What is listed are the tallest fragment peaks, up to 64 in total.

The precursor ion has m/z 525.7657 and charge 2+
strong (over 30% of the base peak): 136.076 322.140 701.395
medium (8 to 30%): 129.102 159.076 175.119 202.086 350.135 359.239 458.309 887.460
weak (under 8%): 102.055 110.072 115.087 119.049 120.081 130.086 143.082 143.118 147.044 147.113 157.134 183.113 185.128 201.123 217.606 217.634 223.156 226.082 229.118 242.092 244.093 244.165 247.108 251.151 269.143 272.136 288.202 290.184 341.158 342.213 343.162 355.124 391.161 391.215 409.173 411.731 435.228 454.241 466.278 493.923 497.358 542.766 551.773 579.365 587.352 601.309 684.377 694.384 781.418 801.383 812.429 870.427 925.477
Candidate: YE(cam)NEVALR
Confidence: 85%
PTMs: carbamidomethylation on E2
Formula: C45H71N13O16
Monoisotopic mass: 1049.5142 Da
Precursor error: +2.5 ppm
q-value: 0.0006
Organism: Homo sapiens
Precursor neutral mass: 1049.517 Da
Peak assignments: 102.06: imm E; 136.08: imm Y; 157.13: AL-CO internal; 175.12: y1; 185.13: AL internal; 201.12: EV-CO internal; 226.08: NE-H2O internal; 229.12: EV internal; 244.09: NE internal; 288.20: y2; 322.14: a2; 342.21: y3-NH3; 343.16: NEV internal; 350.14: b2; 359.24: y3; 435.23: y7-H2O^2+; 458.31: y4; 587.35: y5; 701.40: y6; 870.43: y7-NH3; 887.46: y7

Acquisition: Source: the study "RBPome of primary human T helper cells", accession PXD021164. The origin of the sample is Homo sapiens. The proteins were cleaved with trypsin. Recorded with HCD fragmentation (instrument: Q Exactive HF).